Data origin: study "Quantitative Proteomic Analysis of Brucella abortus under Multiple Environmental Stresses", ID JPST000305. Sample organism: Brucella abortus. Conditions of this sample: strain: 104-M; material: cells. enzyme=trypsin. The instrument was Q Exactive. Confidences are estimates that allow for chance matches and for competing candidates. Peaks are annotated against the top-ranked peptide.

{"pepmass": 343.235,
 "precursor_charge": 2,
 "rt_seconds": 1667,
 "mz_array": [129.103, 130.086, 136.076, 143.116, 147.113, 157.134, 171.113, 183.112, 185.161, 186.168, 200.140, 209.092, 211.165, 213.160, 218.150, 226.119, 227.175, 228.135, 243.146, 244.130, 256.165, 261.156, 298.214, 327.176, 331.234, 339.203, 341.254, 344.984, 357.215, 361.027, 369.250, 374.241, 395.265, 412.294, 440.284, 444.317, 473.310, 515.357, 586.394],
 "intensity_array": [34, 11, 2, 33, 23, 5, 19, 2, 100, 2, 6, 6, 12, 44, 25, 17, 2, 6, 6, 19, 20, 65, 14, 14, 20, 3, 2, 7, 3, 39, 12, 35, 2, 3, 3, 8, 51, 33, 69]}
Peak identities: 129.103 -> y1-H2O, 130.086 -> y1-NH3, 143.116 -> a2, 147.113 -> y1, 171.113 -> b2, 200.140 -> y2-H2O, 218.150 -> y2, 256.165 -> int AAL, 298.214 -> int ALL, 331.234 -> y3, 369.250 -> int AALL, 444.317 -> y4, 515.357 -> y5, 586.394 -> y6
Best hit: VAALLAK
Estimated probability: 99%
PTMs: none
Formula: C32H60N8O8
Explained intensity: 42%
Bonds covered: 6 of 6
Residues whose order the peaks leave open: none